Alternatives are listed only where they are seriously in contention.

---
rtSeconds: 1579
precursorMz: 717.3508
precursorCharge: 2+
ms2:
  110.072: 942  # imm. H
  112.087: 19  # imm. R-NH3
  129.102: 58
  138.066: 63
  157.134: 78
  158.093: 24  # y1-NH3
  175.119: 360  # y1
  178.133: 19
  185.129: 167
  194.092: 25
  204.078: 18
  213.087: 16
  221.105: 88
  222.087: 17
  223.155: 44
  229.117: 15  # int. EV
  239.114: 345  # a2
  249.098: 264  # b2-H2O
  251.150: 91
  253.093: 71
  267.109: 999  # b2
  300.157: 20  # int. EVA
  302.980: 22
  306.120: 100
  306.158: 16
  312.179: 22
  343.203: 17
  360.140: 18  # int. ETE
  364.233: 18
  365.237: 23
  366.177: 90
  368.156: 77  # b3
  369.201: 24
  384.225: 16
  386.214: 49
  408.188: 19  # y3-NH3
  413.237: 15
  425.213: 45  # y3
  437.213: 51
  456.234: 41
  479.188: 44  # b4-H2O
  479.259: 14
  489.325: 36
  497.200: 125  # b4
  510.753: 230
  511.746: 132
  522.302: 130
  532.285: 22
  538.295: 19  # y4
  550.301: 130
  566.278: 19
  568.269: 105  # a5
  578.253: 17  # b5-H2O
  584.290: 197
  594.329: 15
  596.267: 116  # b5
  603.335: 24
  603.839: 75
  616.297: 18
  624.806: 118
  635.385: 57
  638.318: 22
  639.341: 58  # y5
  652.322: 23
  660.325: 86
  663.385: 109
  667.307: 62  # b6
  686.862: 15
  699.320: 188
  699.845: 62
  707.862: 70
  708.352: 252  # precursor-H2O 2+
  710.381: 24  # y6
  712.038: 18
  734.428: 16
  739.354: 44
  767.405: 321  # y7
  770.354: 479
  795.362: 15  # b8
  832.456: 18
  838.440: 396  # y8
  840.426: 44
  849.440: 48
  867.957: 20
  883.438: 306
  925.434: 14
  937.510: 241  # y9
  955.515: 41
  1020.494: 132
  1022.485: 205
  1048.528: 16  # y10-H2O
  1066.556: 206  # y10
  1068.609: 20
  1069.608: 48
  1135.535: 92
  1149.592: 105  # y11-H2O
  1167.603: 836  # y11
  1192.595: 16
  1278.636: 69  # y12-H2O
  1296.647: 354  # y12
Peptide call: HETEVAGATISYR (fairly confident, 90%)
Mods: none
Calculated mass: 1432.6947 Da
Precursor mass error: -5.3 ppm
Share of listed intensity explained: 59%
Backbone bonds with an ion: 11 of 12
Protein: Epoxide hydrolase (FRAAL0502, Q0RTC4)
Position in protein: 20-32
Protein's organism: Frankia alni
Residues whose order the peaks leave open: S11-Y12
Another precursor seems to contribute: LALDHLADQSGHR, 2+, precursor 716.87. Ions: 185.129 is b2, 312.179 is y2, 369.201 is y3, 413.237 is b4, 456.234 is y4, 550.301 is b5, 584.290 is y5, 663.385 is b6, 699.320 is y6, 770.354 is y7, 883.438 is y8, 1020.494 is y9

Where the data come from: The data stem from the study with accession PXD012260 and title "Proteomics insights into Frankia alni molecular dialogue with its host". Material from Frankia alni ACN14a was analysed. Protein cleavage by trypsin. What were the spectra measured on? Q Exactive.